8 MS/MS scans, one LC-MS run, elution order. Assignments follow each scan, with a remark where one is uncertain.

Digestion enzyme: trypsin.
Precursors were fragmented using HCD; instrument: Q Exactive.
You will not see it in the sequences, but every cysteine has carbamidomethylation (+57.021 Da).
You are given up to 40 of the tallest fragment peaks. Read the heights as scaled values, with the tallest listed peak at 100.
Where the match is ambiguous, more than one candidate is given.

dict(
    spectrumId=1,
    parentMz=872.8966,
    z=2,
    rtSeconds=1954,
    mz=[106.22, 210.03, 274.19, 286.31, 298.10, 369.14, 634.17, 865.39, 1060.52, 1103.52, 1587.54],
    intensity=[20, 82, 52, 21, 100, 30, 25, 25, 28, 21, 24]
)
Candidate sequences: {"CHACIGGTN[Deamidated]VREDVR": 0.60}
Precursor neutral mass: 1743.779 Da
Peak labels: 274.19 (y2), 298.10 (b2), 369.14 (b3)

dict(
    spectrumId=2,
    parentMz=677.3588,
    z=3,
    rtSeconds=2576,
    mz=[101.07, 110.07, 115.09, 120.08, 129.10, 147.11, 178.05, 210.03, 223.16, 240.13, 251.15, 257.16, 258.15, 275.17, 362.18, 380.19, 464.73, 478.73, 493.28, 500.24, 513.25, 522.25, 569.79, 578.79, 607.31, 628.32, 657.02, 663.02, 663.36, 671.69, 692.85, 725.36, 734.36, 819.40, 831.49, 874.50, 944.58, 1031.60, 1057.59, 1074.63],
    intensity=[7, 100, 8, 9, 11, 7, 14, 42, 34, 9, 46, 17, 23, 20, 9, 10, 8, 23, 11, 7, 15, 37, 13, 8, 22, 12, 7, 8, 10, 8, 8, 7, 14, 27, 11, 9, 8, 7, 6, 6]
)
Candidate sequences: {"HLEINPDHSIVETLR[Deamidated]QK": 0.90}
Precursor neutral mass: 2029.055 Da; Order taken from the database: H1-L2, P6-D7, T13-R15
Peak labels: 147.11 (y1), 275.17 (y2), 874.50 (y7), 1074.63 (y9), 251.15 (b2), 380.19 (b3), 493.28 (b4), 607.31 (b5), 819.40 (b7), 478.73 (b8 2+), 522.25 (b9 2+), 578.79 (b10 2+), 628.32 (b11 2+), 692.85 (b12 2+), 129.10 (y1-H2O), 257.16 (y2-H2O), 258.15 (y2-NH3), 1057.59 (y9-NH3), 362.18 (b3-H2O), 513.25 (b9-H2O 2+), 569.79 (b10-H2O 2+), 734.36 (b13-H2O 2+), 223.16 (a2), 671.69 (precursor-NH3 3+), 101.07 (imm(Q)), 110.07 (imm(H))

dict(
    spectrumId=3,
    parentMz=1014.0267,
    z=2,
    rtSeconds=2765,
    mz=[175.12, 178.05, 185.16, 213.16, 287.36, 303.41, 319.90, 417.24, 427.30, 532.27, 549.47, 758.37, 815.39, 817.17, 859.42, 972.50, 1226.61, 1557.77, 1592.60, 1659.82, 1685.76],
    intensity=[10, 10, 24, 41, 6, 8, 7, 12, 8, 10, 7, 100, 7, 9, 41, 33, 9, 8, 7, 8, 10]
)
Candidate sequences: {"IVITNDQN[Deamidated]RLTPEDIER": 0.50, "IVITN[Deamidated]DQNRLTPEDIER": 0.15, "IVITNDQ[Deamidated]NRLTPEDIER": 0.15, "IVITNDQNRLTPEDIER via the M+1 peak": 0.10}
Deamidation and a 13C precursor both add about 1 Da.
Precursor neutral mass: 2026.039 Da
Peak labels (top candidate): 175.12 (y1), 417.24 (y3), 532.27 (y4), 758.37 (y6), 859.42 (y7), 972.50 (y8), 213.16 (b2), 1226.61 (y10-NH3), 185.16 (a2)

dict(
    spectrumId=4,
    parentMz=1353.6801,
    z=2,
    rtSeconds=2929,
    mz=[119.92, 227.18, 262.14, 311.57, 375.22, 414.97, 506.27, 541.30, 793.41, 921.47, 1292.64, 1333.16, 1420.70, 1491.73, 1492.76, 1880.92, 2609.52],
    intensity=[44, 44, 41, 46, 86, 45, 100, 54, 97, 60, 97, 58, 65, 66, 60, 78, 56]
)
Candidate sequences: {"ILEN[Deamidated]AQRFNQAQSGNIQSTVMLDK": 0.35, "ILENAQ[Deamidated]RFNQAQSGNIQSTVMLDK": 0.15, "ILENAQRFN[Deamidated]QAQSGNIQSTVMLDK": 0.10, "ILENAQRFNQ[Deamidated]AQSGNIQSTVMLDK": 0.10}
Precursor neutral mass: 2705.346 Da
Peak labels (top candidate): 262.14 (y2), 375.22 (y3), 506.27 (y4), 793.41 (y7), 921.47 (y8), 1292.64 (y12), 1420.70 (y13), 1491.73 (y14), 1880.92 (y17), 227.18 (b2)

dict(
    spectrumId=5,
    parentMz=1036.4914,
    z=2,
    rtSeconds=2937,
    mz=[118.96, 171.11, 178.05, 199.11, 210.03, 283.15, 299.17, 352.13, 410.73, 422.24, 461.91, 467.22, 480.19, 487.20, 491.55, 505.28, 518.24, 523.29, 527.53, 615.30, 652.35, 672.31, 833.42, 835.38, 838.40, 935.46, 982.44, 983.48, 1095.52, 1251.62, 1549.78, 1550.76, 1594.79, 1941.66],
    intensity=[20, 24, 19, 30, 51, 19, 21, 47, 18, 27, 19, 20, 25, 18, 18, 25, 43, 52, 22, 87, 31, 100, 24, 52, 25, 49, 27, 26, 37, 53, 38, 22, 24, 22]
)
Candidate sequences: {"FGM[Oxidation]QPSRGVLFYGPPGCGK via the M+1 peak": 0.85}
Precursor neutral mass: 2070.968 Da (M+1 peak); Order taken from the database: F1-M3, P5-R7, G8-V9, P15-K19
Peak labels: 518.24 (y5), 615.30 (y6), 672.31 (y7), 835.38 (y8), 982.44 (y9), 1095.52 (y10), 1251.62 (y12), 352.13 (b3), 480.19 (b4), 523.29 (int(VLFY))

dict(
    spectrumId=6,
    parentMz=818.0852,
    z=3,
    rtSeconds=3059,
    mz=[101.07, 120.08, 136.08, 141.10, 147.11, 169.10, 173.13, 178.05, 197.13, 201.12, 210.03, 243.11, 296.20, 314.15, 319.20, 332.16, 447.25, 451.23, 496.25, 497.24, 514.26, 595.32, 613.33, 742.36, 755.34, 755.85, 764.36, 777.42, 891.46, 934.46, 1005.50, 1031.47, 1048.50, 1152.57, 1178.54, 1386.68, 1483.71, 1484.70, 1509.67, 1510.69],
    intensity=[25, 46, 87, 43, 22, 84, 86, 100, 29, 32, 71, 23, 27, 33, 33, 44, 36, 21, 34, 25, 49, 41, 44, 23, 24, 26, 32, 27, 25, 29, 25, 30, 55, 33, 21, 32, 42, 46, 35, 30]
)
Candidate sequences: {"TVQNAVITVPAYFNDSQR[Deamidated]QATK": 0.90}
Precursor neutral mass: 2451.234 Da; Order taken from the database: T1-V2, Q3-A5, I7-F13, D15-R18, A20-T21
Peak labels: 147.11 (y1), 319.20 (y3), 447.25 (y4), 934.46 (y8), 1048.50 (y9), 201.12 (b2), 514.26 (b5), 613.33 (b6), 1031.47 (y9-NH3), 1178.54 (y10-NH3), 755.34 (y13-NH3 2+), 496.25 (b5-H2O), 497.24 (b5-NH3), 595.32 (b6-H2O), 173.13 (a2), 141.10 (int(PA-CO)), 169.10 (int(PA)), 197.13 (int(VP)), 243.11 (int(QN)), 314.15 (int(QNA)), 332.16 (int(PAY)), 101.07 (imm(Q)), 120.08 (imm(F)), 136.08 (imm(Y))

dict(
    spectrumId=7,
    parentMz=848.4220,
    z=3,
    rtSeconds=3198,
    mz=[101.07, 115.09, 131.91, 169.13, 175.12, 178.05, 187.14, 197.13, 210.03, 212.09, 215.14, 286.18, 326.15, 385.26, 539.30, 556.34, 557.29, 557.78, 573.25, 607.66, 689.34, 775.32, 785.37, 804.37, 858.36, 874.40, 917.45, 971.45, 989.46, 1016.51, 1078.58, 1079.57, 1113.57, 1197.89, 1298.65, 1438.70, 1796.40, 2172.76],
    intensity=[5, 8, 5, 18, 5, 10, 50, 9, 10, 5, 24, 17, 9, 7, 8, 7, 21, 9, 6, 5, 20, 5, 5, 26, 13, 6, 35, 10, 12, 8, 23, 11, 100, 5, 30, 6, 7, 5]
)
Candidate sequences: {"TIAMDGTEGLVRGQ[Deamidated]PVLDCGSPIR": 0.45, "TIAMDGTEGLVRGQPVLDCGSPIR via the M+1 peak": 0.40}
Deamidation and a 13C precursor both add about 1 Da.
Precursor neutral mass: 2542.244 Da
Peak labels (top candidate): 175.12 (y1), 385.26 (y3), 689.34 (y6), 804.37 (y7), 917.45 (y8), 1113.57 (y10), 557.29 (y10 2+), 215.14 (b2), 286.18 (b3), 989.46 (b10), 1438.70 (y13-NH3), 197.13 (b2-H2O), 858.36 (b9-H2O), 971.45 (b10-H2O), 187.14 (a2)

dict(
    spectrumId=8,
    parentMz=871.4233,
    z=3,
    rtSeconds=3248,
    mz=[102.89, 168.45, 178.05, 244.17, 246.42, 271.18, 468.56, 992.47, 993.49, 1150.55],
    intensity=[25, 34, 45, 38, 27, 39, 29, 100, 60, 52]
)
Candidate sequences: none found
Precursor neutral mass: 2611.248 Da